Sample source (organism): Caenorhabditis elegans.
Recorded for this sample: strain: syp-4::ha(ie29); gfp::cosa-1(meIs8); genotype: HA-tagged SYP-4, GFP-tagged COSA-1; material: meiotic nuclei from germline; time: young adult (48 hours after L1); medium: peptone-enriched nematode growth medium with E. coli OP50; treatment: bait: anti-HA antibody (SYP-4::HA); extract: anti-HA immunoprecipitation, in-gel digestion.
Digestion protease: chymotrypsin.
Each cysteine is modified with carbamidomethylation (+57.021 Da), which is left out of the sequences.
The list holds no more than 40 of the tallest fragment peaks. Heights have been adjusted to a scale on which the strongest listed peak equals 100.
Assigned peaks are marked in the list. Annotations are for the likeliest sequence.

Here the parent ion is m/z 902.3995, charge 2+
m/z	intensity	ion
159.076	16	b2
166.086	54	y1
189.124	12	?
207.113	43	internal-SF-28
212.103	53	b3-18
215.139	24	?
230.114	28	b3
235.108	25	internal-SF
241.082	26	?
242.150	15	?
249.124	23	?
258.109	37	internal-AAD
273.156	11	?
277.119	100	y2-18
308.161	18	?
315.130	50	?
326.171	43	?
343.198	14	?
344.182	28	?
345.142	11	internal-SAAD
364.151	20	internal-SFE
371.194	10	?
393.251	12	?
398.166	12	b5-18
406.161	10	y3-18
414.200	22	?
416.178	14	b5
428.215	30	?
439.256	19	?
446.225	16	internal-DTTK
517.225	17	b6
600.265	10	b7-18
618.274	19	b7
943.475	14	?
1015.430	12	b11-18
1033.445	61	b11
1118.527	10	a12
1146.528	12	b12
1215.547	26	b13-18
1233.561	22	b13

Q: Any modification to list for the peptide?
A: No, none to report.

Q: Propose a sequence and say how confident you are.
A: ASAADTTKDGDISFEEF
ID confidence: 0.99

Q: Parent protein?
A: Probable calcium-binding mitochondrial carrier K02F3.2 (K02F3.2, Q21153), residues 102 to 118.